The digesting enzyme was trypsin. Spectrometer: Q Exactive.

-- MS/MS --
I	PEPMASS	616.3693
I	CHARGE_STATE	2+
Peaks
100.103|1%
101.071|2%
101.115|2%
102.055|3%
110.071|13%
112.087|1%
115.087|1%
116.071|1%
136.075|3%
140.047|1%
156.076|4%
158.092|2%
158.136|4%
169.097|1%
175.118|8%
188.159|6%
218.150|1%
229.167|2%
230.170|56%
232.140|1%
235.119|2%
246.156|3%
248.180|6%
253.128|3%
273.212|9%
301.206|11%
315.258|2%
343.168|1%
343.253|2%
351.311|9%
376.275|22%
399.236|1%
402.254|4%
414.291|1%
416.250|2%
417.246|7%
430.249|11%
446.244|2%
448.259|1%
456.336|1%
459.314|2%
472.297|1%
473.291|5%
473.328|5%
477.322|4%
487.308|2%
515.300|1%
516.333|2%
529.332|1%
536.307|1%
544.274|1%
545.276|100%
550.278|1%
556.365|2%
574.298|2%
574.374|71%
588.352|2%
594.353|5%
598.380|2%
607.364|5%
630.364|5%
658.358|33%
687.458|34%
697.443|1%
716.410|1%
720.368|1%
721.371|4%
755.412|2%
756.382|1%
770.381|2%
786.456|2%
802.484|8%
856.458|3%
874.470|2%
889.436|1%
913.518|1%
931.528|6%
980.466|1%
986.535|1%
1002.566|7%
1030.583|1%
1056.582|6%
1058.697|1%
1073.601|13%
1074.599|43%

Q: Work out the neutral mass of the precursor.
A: 1230.724 Da, where the mass equals 2 times (m/z − 1.00728).

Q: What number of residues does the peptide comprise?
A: It has 7 residues.

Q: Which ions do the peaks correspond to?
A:
* 376.275 = y1+ +K[+229.1629]
* 477.322 = y2+ +T
* 574.374 = y3+ +P
* 687.458 = y4+ +I
* 802.484 = y5+ +D
* 931.528 = y6+ +E
* 301.206 = b1+ +[+229.1629]-A
* 430.249 = b2+ +E
* 545.276 = b3+ +D
* 658.358 = b4+ +I
* 755.412 = b5+ +P
* 856.458 = b6+ +T
* 459.314 = y2-H2O+
* 556.365 = y3-H2O+
* 913.518 = y6-H2O+
* 273.212 = a1+
* 402.254 = a2+
* 630.364 = a4+
* 607.364 = p-H2O++
* 102.055 = immonium E
* 230.170 = tag ion

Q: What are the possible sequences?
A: [+229.1629]-AEDIPTK[+229.1629]
Conf.: 0.99

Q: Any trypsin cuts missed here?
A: None were missed.

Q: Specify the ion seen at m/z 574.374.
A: The peak at m/z 574.374 is y3+: the last 3 residues (PTK), charge 1+.